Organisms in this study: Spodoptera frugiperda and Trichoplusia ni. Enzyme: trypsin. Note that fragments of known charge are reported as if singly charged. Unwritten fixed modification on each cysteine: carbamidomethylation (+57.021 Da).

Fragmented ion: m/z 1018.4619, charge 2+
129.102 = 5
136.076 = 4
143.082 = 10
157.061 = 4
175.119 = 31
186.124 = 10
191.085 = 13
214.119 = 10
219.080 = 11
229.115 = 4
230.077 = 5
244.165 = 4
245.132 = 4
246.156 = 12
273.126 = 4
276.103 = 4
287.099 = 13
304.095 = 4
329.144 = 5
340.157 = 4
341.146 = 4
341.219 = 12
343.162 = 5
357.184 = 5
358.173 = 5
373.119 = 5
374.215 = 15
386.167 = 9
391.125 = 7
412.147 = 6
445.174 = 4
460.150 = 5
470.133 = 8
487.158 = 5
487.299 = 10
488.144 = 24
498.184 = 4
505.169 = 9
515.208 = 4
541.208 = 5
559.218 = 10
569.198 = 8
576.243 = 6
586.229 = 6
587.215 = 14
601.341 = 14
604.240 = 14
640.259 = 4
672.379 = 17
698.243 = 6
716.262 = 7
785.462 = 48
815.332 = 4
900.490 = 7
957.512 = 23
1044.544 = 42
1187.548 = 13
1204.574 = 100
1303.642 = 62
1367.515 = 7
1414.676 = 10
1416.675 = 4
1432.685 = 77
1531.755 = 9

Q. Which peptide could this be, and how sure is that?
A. SMGDNVEVCSGDLANLQAR
How sure: 0.99

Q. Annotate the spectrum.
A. y11 (1204.574); y13 (1432.685); y12 (1303.642); y7 (785.462); y10 (1044.544); y1 (175.119); b5-NH3 (488.144); y9 (957.512); y6 (672.379); y3 (374.215); y5 (601.341); b6 (604.240); b6-NH3 (587.215); y11-NH3 (1187.548); GDN internal (287.099); a2 (191.085); y2 (246.156); b2 (219.080); y4 (487.299); y13-H2O (1414.676); NV-CO internal (186.124); NV internal (214.119); GDNV internal (386.167); y14 (1531.755); b5 (505.169); b7-NH3 (716.262); b4 (391.125); y8 (900.490); b6-H2O (586.229); a6 (576.243); DN internal (230.077); b4-H2O (373.119); NVE internal (343.162); b5-H2O (487.158); y3-NH3 (357.184); DNV internal (329.144); MGD internal (304.095); b3 (276.103)

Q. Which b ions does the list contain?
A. b2, b3, b4, b5 and b6.